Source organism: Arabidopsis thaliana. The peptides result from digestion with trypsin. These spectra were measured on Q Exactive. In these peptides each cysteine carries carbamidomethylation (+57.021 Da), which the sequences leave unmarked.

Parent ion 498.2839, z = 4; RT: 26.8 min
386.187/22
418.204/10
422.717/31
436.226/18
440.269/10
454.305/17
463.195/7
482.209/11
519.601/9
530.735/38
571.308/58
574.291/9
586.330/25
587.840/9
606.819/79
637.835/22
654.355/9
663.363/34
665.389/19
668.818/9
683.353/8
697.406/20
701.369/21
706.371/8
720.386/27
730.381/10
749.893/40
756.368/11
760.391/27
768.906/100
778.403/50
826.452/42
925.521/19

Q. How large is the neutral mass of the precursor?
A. Take the m/z, subtract 1.00728, multiply what remains by 4, and you get 1989.106 Da.

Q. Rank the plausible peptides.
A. LAGVIPNLADTVEKEHKR
Estimated confidence: 99%

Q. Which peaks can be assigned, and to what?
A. 440.27 [y3], 454.31 [b5], 571.31 [y9²⁺], 606.82 [y10²⁺], 654.36 [y11-H2O²⁺], 663.36 [y11²⁺], 665.39 [b7], 697.41 [y5], 720.39 [y12²⁺], 760.39 [y13-NH3²⁺], 768.91 [y13²⁺], 826.45 [y6], 925.52 [y7]

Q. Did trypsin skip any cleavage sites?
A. Total missed: 2 (after K14 and K17).

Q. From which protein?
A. Eukaryotic translation initiation factor 3 subunit A (TIF3A1, Q9LD55), residues 546 to 563 (not unique: other genes encoding it, 3).